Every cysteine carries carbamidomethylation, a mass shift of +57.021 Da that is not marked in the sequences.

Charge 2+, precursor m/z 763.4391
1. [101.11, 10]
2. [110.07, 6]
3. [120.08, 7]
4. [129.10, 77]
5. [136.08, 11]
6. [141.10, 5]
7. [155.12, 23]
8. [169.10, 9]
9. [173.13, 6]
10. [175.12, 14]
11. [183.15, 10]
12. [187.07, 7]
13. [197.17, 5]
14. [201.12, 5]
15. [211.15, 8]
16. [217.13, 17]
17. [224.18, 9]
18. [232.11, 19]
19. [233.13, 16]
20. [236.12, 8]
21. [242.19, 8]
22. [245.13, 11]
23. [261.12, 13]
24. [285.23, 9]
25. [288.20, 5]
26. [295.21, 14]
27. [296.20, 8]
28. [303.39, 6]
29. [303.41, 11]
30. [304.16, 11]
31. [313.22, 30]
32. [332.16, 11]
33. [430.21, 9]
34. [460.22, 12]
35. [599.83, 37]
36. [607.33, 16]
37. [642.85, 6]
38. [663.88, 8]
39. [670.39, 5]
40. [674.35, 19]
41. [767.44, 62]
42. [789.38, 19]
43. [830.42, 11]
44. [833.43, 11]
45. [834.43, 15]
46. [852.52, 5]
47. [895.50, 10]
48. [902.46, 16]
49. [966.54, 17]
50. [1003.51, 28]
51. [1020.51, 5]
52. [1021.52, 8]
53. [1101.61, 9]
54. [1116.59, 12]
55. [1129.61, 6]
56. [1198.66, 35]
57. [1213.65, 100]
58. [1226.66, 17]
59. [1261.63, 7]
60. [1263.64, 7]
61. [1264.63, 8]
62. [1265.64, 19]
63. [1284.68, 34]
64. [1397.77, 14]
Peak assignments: y1 +R (175.12) | y2 +E (304.16) | y5 +QLE (674.35) | y6 +D (789.38) | y7 +I (902.46) | y8 +T (1003.51) | y9 +L (1116.59) | y10 +P (1213.65) | y10++ (607.33) | y11 +A (1284.68) | y11++ (642.85) | y12 +L (1397.77) | b2 +KL (242.19) | b3 +A (313.22) | b8 (852.52) | b2-H2O (224.18) | b3-H2O (295.21) | b3-NH3 (296.20) | a1 (101.11) | a3 (285.23)
Interpretation: KLAPLTIDQLEER
How sure: 99%
Other possibilities: none close
Mods: none
Calculated monoisotopic mass: 1524.8512 Da
Bond coverage: 10 of 12
Source protein: Large ribosomal subunit protein mL40 (mRpL40, Q9VGP7)
Species: Drosophila melanogaster
Precursor neutral mass: 1524.864 Da

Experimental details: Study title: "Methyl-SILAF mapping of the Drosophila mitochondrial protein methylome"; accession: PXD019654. Species: Drosophila melanogaster. The peptides come from proteins digested with trypsin. Fragmentation used: HCD.